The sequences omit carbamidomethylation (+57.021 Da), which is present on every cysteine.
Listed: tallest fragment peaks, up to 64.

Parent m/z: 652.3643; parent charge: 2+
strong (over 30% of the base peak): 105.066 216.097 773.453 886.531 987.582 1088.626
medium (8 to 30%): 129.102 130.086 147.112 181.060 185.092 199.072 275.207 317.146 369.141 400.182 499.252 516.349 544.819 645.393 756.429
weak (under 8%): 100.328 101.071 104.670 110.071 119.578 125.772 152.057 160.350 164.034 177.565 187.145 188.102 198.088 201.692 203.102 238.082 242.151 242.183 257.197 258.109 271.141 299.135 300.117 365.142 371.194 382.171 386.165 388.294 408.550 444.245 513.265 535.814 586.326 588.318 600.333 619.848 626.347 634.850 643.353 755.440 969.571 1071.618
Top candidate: SQTTLQEQLKK [99%]
PTMs: none
Formula: C55H98N16O20
Precursor mass error: -0.2 ppm
Backbone bonds with an ion: 9 of 10
Precursor neutral mass: 1302.714 Da
Marked peaks: immonium Q 101.071; y1-H2O 129.102; y1-NH3 130.086; y1 147.112; int(TT-H2O) 185.092; a2 188.102; b2-H2O 198.088; b2-NH3 199.072; int(TT) 203.102; b2 216.097; int(LQ) 242.151; y2-H2O 257.197; int(QE) 258.109; y2 275.207; b3-H2O 299.135; b3-NH3 300.117; b3 317.146; int(LQE) 371.194; int(QEQ) 386.165; y3 388.294; b4-H2O 400.182; int(QTTL) 444.245; int(LQEQ) 499.252; b5-H2O 513.265; y4 516.349; y9-H2O²⁺ 535.814; y9²⁺ 544.819; y10-NH3²⁺ 600.333; parent-H2O²⁺ 643.353; y5 645.393; y6-H2O 755.440; y6-NH3 756.429; y6 773.453; y7 886.531; y8-H2O 969.571; y8 987.582; y9 1088.626

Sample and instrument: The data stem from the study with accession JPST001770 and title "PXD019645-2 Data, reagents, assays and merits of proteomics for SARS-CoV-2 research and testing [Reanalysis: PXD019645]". Digestion protease: trypsin. The experiment used Orbitrap Fusion Lumos as its mass spectrometer.